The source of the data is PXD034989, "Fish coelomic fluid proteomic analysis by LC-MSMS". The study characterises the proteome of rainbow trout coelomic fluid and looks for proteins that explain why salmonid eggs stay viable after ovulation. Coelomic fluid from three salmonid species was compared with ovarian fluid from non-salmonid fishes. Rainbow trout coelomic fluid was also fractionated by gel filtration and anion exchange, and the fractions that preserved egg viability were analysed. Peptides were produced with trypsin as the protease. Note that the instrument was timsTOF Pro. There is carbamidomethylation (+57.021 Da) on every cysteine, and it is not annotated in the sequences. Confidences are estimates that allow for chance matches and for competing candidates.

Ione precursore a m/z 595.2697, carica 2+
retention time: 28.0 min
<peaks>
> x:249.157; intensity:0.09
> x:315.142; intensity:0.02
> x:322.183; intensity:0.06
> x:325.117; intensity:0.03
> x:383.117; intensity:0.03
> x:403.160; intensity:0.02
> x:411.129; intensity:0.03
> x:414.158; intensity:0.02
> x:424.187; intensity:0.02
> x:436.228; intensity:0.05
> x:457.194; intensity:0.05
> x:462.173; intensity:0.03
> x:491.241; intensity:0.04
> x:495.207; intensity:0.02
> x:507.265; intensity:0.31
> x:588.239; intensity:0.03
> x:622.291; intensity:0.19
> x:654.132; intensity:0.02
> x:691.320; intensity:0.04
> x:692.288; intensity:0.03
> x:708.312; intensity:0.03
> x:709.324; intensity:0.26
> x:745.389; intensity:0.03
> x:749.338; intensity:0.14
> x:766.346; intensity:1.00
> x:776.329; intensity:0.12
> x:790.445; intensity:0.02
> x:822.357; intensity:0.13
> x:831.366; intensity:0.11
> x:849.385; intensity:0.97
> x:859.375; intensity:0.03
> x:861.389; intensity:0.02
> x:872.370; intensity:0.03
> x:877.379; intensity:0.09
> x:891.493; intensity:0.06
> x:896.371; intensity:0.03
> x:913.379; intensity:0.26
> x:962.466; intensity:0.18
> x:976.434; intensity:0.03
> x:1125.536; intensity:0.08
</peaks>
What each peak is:
249.157: a2
322.183: y2
424.187: b3
436.228: y3
457.194: y8++
507.265: y4
622.291: y5
691.320: y6-H2O
709.324: y6
766.346: y7
849.385: y8-CH4SO
913.379: y8
962.466: y9-CH4SO
What it could be: {"YLM[Oxidation]GSDANFR": "firm"}
Molecular formula: C51H76N14O17S
Calculated monoisotopic mass: 1188.5234 Da
Bonds covered: 7 of 9
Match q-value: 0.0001
Stretches of unproven order: Y1-L2, F9-R10